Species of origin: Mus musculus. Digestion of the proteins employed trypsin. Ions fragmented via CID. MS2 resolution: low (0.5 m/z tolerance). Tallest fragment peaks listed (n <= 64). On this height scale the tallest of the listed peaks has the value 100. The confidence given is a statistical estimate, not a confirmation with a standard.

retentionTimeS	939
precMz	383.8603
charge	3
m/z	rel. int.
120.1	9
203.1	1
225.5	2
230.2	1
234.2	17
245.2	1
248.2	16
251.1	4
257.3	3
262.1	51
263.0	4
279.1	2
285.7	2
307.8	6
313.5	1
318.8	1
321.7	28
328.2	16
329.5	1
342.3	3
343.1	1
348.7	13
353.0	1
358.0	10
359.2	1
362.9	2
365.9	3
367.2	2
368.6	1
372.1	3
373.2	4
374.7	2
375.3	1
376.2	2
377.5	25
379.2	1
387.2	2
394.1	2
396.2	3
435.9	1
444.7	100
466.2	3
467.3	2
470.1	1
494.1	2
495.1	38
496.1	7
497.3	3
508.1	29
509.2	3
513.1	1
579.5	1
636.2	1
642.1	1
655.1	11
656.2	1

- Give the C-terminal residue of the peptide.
  It is arginine (R).

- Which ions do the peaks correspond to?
  120.1 F immonium
248.2 b(2)++
262.1 y(2)
321.7 b(3)++
328.2 y(5)++
358.0 b(1)
387.2 b(4)++
444.7 b(5)++
495.1 b(2)
496.1 b(2) iso1
508.1 y(4)
509.2 y(4) iso1
655.1 y(5)
656.2 y(5) iso1

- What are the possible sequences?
    [+229.1629]-QHFMDSR	0.98

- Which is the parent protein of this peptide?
  Mitochondrial Rho GTPase 1 (Rhot1, Q8BG51), residues 526 to 532.

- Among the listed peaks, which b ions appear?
  b1, b2, b3, b4 and b5.